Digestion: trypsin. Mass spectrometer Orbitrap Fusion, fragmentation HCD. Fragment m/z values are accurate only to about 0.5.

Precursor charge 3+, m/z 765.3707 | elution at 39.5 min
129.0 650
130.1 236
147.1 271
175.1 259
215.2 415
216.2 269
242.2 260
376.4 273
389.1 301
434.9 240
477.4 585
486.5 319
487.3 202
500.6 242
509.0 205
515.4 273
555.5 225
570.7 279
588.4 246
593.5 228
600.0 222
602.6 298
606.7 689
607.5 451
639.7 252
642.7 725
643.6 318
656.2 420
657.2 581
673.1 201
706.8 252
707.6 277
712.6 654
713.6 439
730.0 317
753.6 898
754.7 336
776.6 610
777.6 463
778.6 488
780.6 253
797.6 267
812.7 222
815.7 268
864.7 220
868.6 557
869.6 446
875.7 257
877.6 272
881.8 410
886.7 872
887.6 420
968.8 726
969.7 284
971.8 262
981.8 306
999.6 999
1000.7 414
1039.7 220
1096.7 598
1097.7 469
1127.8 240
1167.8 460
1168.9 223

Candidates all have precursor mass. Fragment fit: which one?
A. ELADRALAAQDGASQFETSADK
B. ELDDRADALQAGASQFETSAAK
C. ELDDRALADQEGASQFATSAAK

Answer: B
Count the b and y ions that match: 8 for A, 18 for B and 11 for C.

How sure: 99%
Labelled peaks:
mz,ion
376.4,y4
477.4,y5
500.6,b9 2+
600.0,b11 2+
606.7,y6
639.7,y13-H2O 2+
707.6,b14 2+
753.6,y7
754.7,y7 isotope
797.6,b7-H2O
815.7,b7
864.7,y8-NH3
881.8,y8
886.7,b8
887.6,b8 isotope
968.8,y9
969.7,y9 isotope
981.8,b9-H2O
999.6,b9
1000.7,b9 isotope
1039.7,y10
1096.7,y11
1097.7,y11 isotope
1127.8,b10
1167.8,y12
1168.9,y12 isotope